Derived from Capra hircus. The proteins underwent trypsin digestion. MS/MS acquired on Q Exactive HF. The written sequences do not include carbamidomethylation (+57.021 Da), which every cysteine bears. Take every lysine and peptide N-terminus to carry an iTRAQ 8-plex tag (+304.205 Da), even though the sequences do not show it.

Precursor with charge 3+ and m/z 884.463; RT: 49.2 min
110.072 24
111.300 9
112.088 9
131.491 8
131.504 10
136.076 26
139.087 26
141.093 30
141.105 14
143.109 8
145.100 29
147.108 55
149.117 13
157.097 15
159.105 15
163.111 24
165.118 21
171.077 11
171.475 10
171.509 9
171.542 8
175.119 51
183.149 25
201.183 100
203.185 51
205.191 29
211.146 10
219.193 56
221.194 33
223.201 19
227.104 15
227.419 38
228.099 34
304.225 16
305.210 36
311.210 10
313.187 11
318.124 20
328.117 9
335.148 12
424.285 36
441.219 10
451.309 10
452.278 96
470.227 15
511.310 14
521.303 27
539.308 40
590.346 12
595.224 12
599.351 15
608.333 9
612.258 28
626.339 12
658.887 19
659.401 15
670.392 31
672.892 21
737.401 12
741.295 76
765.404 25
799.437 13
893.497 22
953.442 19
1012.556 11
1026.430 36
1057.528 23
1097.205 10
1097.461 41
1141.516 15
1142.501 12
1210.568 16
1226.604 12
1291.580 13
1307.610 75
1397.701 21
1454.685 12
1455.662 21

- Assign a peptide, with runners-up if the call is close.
  FSPEKFPLAGLDENYCR (99%)

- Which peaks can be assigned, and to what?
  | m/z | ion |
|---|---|
| 175.119 | y1 |
| 335.148 | y2 |
| 612.258 | y4 |
| 741.295 | y5 |
| 1026.430 | y8 |
| 1097.461 | y9 |
| 1210.568 | y10 |
| 1307.610 | y11 |
| 1454.685 | y12 |
| 452.278 | b1 |
| 539.308 | b2 |
| 765.404 | b4 |
| 599.351 | b5²⁺ |
| 672.892 | b6²⁺ |
| 318.124 | y2-NH3 |
| 595.224 | y4-NH3 |
| 521.303 | b2-H2O |
| 590.346 | b5-H2O²⁺ |
| 424.285 | a1 |
| 511.310 | a2 |
| 659.401 | int. PEK |
| 112.088 | immonium R-NH3 |
| 136.076 | immonium Y |
| 305.210 | whole tag |

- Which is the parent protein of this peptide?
  Plasminogen (PLG, A0A452E7A0), residues 144 to 160.

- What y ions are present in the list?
  y1, y2, y4, y5, y8, y9, y10, y11 and y12.